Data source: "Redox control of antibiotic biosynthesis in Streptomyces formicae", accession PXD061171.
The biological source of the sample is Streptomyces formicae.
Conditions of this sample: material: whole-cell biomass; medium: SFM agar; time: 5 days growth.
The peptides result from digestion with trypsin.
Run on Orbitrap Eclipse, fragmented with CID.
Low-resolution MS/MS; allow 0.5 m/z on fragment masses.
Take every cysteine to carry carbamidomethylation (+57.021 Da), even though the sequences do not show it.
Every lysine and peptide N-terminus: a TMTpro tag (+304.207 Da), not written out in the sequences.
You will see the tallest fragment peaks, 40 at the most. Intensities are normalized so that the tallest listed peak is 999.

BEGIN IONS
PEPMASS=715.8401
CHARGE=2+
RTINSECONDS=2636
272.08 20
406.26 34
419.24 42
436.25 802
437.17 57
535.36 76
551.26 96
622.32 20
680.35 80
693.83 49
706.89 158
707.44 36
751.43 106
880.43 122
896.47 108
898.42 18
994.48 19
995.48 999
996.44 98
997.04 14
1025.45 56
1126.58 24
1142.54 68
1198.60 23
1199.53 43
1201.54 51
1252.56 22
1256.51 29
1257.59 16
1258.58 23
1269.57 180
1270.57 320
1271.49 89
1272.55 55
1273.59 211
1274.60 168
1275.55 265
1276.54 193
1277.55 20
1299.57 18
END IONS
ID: TESEEDFGGR
Confidence in the match: firm, 99%
Modified residues: only the fixed ones
Chemical formula: C53[13C]7H92N14[15N]2O24
Calculated mass: 1429.6646 Da
Protein match: Acetylornithine aminotransferase (KY5_0298c, A0A291Q1E7)
Protein positions: 460-469
Protein's organism: Streptomyces formicae
Observed mass: 1429.666 Da
Interpreted peaks:
436.25 → y4
551.26 → y5
680.35 → y6
896.47 → y8
1025.45 → y9
406.26 → b1
535.36 → b2
622.32 → b3
751.43 → b4
880.43 → b5
995.48 → b6
1142.54 → b7
1199.53 → b8
1256.51 → b9
419.24 → y4-NH3
706.89 → p-H2O^2
437.17 → y4 13C
996.44 → b6 13C
1257.59 → b9 13C